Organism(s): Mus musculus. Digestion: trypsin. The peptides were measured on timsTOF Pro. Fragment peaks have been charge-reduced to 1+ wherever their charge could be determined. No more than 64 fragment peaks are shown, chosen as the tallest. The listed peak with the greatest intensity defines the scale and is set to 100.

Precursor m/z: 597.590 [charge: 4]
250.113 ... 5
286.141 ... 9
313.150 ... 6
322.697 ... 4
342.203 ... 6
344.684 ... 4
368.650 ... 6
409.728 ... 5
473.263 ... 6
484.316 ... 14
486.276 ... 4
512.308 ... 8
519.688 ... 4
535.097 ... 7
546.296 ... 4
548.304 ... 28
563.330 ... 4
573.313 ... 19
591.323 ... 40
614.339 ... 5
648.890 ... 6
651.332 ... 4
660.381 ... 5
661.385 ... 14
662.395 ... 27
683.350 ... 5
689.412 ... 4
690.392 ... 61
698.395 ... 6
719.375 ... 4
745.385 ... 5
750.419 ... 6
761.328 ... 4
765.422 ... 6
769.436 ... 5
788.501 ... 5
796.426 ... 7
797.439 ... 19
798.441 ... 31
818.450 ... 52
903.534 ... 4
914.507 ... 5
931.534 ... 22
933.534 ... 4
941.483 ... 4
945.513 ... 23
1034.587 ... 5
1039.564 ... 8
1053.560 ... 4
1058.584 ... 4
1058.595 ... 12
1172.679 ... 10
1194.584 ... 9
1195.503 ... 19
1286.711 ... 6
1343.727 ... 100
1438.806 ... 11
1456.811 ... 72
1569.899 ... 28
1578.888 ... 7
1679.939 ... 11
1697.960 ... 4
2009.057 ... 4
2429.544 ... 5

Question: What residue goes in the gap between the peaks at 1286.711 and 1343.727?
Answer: Measured gap 57.016 versus residue mass 57.021: a match to glycine (G).

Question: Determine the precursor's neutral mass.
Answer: Mass (neutral) 2386.331 Da, computed as (m/z − 1.00728) × 4.

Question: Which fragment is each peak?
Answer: 548.304 y6 | 661.385 y7 | 798.441 y8 | 945.513 y9 | 473.263 y9^2 | 1058.595 y10 | 1286.711 y12 | 1343.727 y13 | 1456.811 y14 | 486.276 y14^3 | 1569.899 y15 | 1697.960 y16 | 591.323 b5 | 690.392 b6 | 818.450 b7 | 409.728 b7^2 | 931.534 b8 | 1438.806 y14-18 | 1679.939 y16-18 | 933.534 y18-18^2 | 573.313 b5-18 | 914.507 b8-17 | 563.330 a5 | 662.395 a6 | 903.534 a8 | 286.141 int(LGD) | 342.203 int(DLL)

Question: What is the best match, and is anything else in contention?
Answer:
- IRFSSVQLLGDLLFHISGVTGK (secure, 99%)

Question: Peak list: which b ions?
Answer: b5, b6, b7 and b8.